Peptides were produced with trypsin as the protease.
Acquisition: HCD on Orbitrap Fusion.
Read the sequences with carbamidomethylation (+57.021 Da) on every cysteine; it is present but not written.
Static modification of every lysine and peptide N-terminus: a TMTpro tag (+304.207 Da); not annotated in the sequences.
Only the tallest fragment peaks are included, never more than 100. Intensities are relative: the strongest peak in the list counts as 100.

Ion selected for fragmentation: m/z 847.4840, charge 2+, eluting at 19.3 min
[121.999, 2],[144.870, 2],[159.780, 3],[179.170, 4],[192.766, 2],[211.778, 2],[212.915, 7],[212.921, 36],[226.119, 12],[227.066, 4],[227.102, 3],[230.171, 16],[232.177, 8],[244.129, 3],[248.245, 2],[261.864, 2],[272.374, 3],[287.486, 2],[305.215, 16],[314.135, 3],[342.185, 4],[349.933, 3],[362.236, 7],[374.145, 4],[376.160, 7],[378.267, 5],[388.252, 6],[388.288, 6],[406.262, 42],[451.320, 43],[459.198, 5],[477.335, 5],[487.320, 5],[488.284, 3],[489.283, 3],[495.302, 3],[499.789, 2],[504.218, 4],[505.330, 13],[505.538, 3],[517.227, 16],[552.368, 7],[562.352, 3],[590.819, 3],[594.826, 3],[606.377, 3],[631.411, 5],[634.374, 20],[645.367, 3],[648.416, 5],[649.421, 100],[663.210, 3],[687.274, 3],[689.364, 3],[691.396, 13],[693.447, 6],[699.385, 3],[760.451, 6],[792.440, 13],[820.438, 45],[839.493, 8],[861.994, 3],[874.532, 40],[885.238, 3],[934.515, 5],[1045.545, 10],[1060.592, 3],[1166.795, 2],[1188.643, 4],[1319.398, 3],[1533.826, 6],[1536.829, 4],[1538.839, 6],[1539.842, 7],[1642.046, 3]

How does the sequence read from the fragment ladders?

The precursor, m/z 847.4840 with charge state 2+, has neutral mass 1692.953 Da.

y series, C-terminal end first, starting from the mass of water plus a proton (19.018):
y1 451.320: +432.302 = K(+304.21)
y2 552.368: +101.048 = T
y3 649.421: +97.053 = P
y5 874.532: +225.111 = perhaps P + Q (order unknown)
y(n) 1060.592: +186.060 = perhaps W, or A + D, or E + G (order unknown)
Step from the final y ion to the whole peptide (MH+): 633.37 = a gap that this step does not resolve

b ladder (N-terminus first), start = proton (1.007):
b1 406.262: +405.255 = T with the terminal +304.21
b2 505.330: +99.068 = V
b3 634.374: +129.044 = E
b4 691.396: +57.022 = G
b5 820.438: +129.042 = E
b7 1045.545: +225.107 = perhaps P + Q (order unknown)
What remains between the final b ion and the whole peptide (MH+, less water)? 630.41 = a gap that this step does not resolve

What the steps support is TVEGE<225.107>PTK; they leave the rest open.

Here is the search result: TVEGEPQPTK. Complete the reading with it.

225.107: PQ, 225.111 by calculation
Its calculated mass is 1692.954 Da, and the precursor gives 1692.953.

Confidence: 99%
Fragment matches: 226.119 internal-PQ | 227.102 internal-EP | 305.215 whole tag | 378.267 a1 | 406.262 b1 | 451.320 y1 | 477.335 a2 | 487.320 b2-H2O | 505.330 b2 | 552.368 y2 | 606.377 a3 | 631.411 y3-H2O | 634.374 b3 | 649.421 y3 | 691.396 b4 | 760.451 y4-NH3 | 792.440 a5 | 820.438 b5 | 874.532 y5 | 1045.545 b7 | 1060.592 y7